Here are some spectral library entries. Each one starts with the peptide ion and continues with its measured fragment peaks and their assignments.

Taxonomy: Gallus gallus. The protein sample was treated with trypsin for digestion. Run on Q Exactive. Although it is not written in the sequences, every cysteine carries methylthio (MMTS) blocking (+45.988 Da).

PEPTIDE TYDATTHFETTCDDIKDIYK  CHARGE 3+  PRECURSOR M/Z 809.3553
101.0734|7
110.0717|12 <imm H>
120.0809|4 <imm F>
129.1009|17 <y1-H2O>
130.0849|8 <y1-NH3>
136.0758|23 <imm Y>
147.1119|11 <y1>
157.1301|12
159.0851|3
175.1159|5
185.1315|31
193.0945|3
201.1203|4
227.1449|3
229.1179|3 <int. DI>
237.1234|100 <a2>
244.1149|5
265.1161|11 <b2>
272.1674|4
279.0972|4 <int. YD>
285.1343|4 <int. HF>
298.2105|22
300.1717|3
310.1781|12 <y2>
328.1867|9
361.2146|8
380.1344|14
423.2544|6 <y3>
498.2301|3
512.3090|5
520.2781|4 <y4-H2O>
526.2562|7
538.2886|8 <y4>
666.3828|8 <y5>
673.2919|5
779.4611|6 <y6>
802.3367|6
862.4087|59
870.3485|9
887.3926|9 <y14²⁺>
891.4056|3
894.4995|4 <y7>
937.9129|6 <y15²⁺>
973.4470|3
988.4396|4 <y16²⁺>
991.4505|12
1002.4082|4 <b17²⁺>
1009.5259|4 <y8>
1023.9628|7 <y17²⁺>
1066.4377|3 <b9>
1072.4686|4 <y18-H2O²⁺>
1081.4739|23 <y18²⁺>
1104.5350|10
1158.5143|5 <y9>
1162.9994|4 <y19²⁺>
1219.5623|19
1259.5626|5 <y10>
1268.4547|3
1318.6312|10
1360.6083|5 <y11>
1383.4835|4
1432.7134|3
1489.6541|6 <y12>
1636.7252|7 <y13>
Confidence: 0.99